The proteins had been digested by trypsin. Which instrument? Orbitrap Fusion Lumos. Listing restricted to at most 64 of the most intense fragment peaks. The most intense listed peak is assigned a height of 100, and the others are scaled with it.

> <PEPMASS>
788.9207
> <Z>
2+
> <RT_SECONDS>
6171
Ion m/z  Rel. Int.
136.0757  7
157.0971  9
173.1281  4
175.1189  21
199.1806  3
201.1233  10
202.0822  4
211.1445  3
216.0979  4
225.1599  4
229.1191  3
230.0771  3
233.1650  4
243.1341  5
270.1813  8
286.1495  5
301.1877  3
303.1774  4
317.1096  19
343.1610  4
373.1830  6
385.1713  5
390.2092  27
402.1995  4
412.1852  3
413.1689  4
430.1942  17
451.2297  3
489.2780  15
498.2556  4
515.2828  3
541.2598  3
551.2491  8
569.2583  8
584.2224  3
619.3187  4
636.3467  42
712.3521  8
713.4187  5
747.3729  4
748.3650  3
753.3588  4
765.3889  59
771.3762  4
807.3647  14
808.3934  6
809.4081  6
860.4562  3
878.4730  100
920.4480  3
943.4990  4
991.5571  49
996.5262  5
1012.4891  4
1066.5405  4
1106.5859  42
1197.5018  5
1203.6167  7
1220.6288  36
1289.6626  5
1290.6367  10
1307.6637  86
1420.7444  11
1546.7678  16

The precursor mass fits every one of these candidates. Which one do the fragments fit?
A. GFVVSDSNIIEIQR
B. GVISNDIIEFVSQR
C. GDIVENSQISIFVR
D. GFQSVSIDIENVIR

B: GVISNDIIEFVSQR. Count of matched b and y ions: 2 for A, 14 for B, 1 for C and 2 for D.

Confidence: almost certain
Assigned peaks: 157.0971 [b2+], 173.1281 [int(IS-CO)], 175.1189 [y1+], 201.1233 [int(IS)], 202.0822 [int(SN)], 216.0979 [int(SQ)], 229.1191 [int(DI)], 230.0771 [int(ND)], 243.1341 [int(IE)], 270.1813 [b3+], 286.1495 [y2-NH3+], 303.1774 [y2+], 317.1096 [int(SND)], 343.1610 [int(NDI)], 373.1830 [y3-NH3+], 390.2092 [y3+], 430.1942 [int(ISND)], 489.2780 [y4+], 569.2583 [b6-NH3+], 619.3187 [y5-NH3+], 636.3467 [y5+], 747.3729 [y6-H2O+], 748.3650 [y6-NH3+], 765.3889 [y6+], 860.4562 [y7-H2O+], 878.4730 [y7+], 991.5571 [y8+], 1106.5859 [y9+], 1220.6288 [y10+], 1290.6367 [y11-NH3+], 1307.6637 [y11+], 1420.7444 [y12+]